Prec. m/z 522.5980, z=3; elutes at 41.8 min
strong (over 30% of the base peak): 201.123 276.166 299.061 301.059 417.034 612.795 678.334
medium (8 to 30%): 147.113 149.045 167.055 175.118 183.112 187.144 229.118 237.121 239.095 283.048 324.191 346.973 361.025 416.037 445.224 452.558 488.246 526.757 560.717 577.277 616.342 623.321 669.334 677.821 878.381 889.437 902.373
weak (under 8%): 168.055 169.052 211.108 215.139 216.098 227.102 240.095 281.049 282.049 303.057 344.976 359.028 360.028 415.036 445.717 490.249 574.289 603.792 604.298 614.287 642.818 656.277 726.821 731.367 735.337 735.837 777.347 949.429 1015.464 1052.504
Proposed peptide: EVLATYGTDKPDTR
P(correct): 0.99
Runners-up: none
Molecular formula: C67H108N18O25; Error: -0.7 ppm; Explained intensity: 35%; Backbone bonds with an ion: 10 of 13; Protein match: Aspartate--tRNA ligase, mitochondrial (DARS2, Q6PI48); Protein's organism: Homo sapiens; Measured neutral mass: 1564.772 Da
Annotation: y1 = 175.118, a2 = 201.123, b2-H2O = 211.108, b2 = 229.118, y2 = 276.166, b3-H2O = 324.191, y8++ = 445.224, y4 = 488.246, y9++ = 526.757, y10++ = 577.277, y11-H2O++ = 603.792, y11-H2O++ iso1 = 604.298, y11++ = 612.795, y5 = 616.342, y12++ = 669.334, y6 = 731.367, y8 = 889.437, y9 = 1052.504

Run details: Species sampled: Homo sapiens. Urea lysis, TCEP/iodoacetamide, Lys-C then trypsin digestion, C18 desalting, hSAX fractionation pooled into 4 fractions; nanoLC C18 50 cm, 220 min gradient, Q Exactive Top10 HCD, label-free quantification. Experimental condition: strain: NB4; material: cells; medium: RPMI-1640; method: label-free nanoLC-MS/MS, Q Exactive, Top10 HCD. Fragmentation was carried out by HCD.